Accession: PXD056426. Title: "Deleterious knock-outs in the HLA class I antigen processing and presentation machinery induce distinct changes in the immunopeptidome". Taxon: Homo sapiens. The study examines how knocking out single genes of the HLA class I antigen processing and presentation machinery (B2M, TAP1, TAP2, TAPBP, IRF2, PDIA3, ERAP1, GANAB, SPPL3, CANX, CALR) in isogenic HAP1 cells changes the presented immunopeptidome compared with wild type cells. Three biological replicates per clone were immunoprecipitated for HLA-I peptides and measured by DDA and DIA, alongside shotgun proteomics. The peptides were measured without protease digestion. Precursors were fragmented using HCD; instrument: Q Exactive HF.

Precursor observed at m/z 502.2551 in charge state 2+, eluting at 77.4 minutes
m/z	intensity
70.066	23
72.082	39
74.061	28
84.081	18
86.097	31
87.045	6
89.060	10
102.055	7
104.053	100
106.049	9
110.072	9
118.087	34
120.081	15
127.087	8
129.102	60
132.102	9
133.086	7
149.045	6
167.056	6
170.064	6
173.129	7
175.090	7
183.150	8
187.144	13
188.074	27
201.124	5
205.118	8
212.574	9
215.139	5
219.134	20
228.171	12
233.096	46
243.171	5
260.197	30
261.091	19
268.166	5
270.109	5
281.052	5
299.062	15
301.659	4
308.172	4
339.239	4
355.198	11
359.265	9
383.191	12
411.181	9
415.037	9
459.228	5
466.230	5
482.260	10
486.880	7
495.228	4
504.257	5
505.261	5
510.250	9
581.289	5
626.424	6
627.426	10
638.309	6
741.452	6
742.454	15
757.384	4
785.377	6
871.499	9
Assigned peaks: 118.087 (y1 +V) | 219.134 (y2 +T) | 411.181 (b4) | 510.250 (b5 +V) | 581.289 (b6 +A) | 638.309 (b7 +G) | 785.377 (b8 +F) | 201.124 (y2-H2O) | 175.090 (a2) | 757.384 (a8) | 308.172 (AHV internal) | 72.082 (immonium V) | 74.061 (immonium T) | 104.053 (immonium M) | 110.072 (immonium H) | 120.081 (immonium F)
Proposed peptide: AMAHVAGFTV (0.99)
Mods: none; Backbone bonds with an ion: 6 of 9; Precursor neutral mass: 1002.496 Da; Order not fixed by the main ion series: A1-H4